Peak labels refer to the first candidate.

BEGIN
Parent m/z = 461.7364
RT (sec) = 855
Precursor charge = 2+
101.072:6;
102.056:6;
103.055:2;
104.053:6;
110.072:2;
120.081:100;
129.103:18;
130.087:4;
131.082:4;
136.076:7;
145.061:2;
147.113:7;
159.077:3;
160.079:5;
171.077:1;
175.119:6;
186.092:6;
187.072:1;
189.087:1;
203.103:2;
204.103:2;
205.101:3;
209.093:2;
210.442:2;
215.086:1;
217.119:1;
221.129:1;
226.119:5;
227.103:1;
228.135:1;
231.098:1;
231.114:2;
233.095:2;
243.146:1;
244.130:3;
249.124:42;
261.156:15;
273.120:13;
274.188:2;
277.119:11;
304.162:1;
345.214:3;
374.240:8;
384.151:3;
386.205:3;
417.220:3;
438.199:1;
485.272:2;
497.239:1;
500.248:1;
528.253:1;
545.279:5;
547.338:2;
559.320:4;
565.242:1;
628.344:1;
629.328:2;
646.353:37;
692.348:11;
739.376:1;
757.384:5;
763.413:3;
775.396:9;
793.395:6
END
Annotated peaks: y1 +K (147.113) | y2 +N (261.156) | y3 +L (374.240) | y5 +GQ (559.320) | y6 +S (646.353) | y7 +E (775.396) | b2 +FE (277.119) | y1-H2O (129.103) | y1-NH3 (130.087) | y2-H2O (243.146) | y2-NH3 (244.130) | y4-NH3 (485.272) | y6-H2O (628.344) | y6-NH3 (629.328) | y7-H2O (757.384) | a2 (249.124) | int SG (145.061) | int LN (228.135) | int SGQ (273.120) | int SGQL (386.205) | imm. Q (101.072) | imm. E (102.056) | imm. F (120.081)
Shortlist: {"FESGQLNK": "99%"}
Elemental formula: C40H63N11O14 | Monoisotopic mass: 921.4556 Da | Matched intensity: 72% | Bonds covered: 6 of 7 | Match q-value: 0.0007

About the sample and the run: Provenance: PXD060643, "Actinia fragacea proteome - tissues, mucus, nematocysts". The sample derives from Actinia fragacea. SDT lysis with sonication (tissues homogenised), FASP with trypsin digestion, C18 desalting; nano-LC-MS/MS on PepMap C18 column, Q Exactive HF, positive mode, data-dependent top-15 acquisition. Recorded for this sample: extract: SDT buffer protein extract, trypsin digest. Enzyme: trypsin. The instrument was Q Exactive HF, and the fragmentation method was HCD.